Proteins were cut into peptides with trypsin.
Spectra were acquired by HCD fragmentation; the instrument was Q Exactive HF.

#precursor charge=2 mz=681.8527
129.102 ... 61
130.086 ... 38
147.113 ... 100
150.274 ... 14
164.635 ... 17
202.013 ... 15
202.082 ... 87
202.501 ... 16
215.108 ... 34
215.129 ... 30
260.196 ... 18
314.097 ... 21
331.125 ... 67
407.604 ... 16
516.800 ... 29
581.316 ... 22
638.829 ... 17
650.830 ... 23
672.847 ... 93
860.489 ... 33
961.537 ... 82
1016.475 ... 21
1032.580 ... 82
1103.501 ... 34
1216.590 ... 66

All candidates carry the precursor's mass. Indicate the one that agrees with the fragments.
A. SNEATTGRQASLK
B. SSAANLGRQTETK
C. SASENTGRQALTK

A, which is SNEATTGRQASLK.

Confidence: almost certain, 99%
Assigned peaks: 129.102 y1-H2O, 130.086 y1-NH3, 147.113 y1, 202.082 b2, 260.196 y2, 314.097 b3-NH3, 331.125 b3, 516.800 y10 2+, 581.316 y11 2+, 672.847 prec-H2O 2+, 860.489 y8, 961.537 y9, 1016.475 b10, 1032.580 y10, 1103.501 b11, 1216.590 b12